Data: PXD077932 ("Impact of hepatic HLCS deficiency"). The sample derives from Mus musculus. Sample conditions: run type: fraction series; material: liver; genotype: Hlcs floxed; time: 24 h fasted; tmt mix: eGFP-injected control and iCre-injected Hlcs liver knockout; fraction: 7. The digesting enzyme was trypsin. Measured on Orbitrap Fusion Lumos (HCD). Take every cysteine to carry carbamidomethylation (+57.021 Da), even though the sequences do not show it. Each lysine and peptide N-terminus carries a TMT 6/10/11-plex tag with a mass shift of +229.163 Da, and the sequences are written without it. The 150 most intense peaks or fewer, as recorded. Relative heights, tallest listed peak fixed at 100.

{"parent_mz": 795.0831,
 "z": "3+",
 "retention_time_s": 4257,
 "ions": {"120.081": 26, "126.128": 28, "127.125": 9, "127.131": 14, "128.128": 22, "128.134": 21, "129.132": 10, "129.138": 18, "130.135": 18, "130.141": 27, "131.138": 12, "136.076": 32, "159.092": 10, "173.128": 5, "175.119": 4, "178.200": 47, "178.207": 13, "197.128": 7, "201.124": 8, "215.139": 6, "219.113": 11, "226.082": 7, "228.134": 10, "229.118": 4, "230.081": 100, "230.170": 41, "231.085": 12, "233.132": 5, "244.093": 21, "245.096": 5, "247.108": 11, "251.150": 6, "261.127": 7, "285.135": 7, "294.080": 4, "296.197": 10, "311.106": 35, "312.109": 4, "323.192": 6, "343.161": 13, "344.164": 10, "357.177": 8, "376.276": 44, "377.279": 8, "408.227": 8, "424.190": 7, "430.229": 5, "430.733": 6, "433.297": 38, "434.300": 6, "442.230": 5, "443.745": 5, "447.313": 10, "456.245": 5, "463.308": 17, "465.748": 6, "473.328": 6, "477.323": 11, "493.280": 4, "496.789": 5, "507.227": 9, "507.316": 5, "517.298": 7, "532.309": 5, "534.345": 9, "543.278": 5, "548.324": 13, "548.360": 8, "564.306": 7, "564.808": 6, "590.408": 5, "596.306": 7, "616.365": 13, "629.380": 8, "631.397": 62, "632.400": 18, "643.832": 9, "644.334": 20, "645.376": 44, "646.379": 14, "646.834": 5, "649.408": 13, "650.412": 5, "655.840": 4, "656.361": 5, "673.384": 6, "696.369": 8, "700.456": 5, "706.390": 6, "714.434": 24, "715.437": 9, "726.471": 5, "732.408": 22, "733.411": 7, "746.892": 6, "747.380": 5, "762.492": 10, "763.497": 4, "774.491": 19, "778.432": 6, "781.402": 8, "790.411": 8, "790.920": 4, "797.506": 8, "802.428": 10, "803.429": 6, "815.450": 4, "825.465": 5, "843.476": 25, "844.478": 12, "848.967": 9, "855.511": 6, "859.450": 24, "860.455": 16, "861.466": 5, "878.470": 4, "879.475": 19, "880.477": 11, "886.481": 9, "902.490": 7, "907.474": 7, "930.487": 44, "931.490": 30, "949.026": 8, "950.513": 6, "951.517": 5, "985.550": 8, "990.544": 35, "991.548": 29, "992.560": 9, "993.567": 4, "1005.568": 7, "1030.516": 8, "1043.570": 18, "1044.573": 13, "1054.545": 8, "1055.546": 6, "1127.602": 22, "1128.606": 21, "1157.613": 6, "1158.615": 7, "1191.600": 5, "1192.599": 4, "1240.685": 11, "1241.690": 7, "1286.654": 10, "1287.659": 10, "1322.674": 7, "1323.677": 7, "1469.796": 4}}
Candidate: WTVGEGALNEFAFSPDGK
Confidence: 0.99
Close rivals: none found
Chemical formula: C104[13C]8H165N23[15N]2O32 | Theoretical neutral mass: 2382.2262 Da | Share of listed intensity explained: 42% | Backbone bonds with an ion: 16 of 17 | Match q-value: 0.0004 | Neutral mass: 2382.227 Da | Stretches of unproven order: W1-T2
What each peak is: 120.08 is Imm-F, 126.13 is reporter, 127.13 is reporter, 127.13 is reporter, 128.13 is reporter, 128.13 is reporter, 129.13 is reporter, 129.14 is reporter, 130.14 is reporter, 130.14 is reporter, 131.14 is reporter, 159.09 is Imm-W, 226.08 is GEG-H2O internal, 230.17 is tag ion, 244.09 is GEG internal, 245.10 is GEG internal isotope, 323.19 is y4^2+, 343.16 is VGEG internal, 357.18 is LNE internal, 376.28 is y1, 377.28 is y1 isotope, 433.30 is y2, 434.30 is y2 isotope, 517.30 is b2, 548.32 is y3, 616.37 is b3, 645.38 is y4, 646.38 is y4 isotope, 673.38 is b4, 732.41 is y5, 733.41 is y5 isotope, 802.43 is b5, 803.43 is b5 isotope, 859.45 is b6, 860.46 is b6 isotope, 861.47 is b6 2nd isotope, 879.48 is y6, 880.48 is y6 isotope, 902.49 is a7, 930.49 is b7, 931.49 is b7 isotope, 950.51 is y7, 951.52 is y7 isotope, 1043.57 is b8, 1044.57 is b8 isotope, 1157.61 is b9, 1158.62 is b9 isotope, 1286.65 is b10, 1287.66 is b10 isotope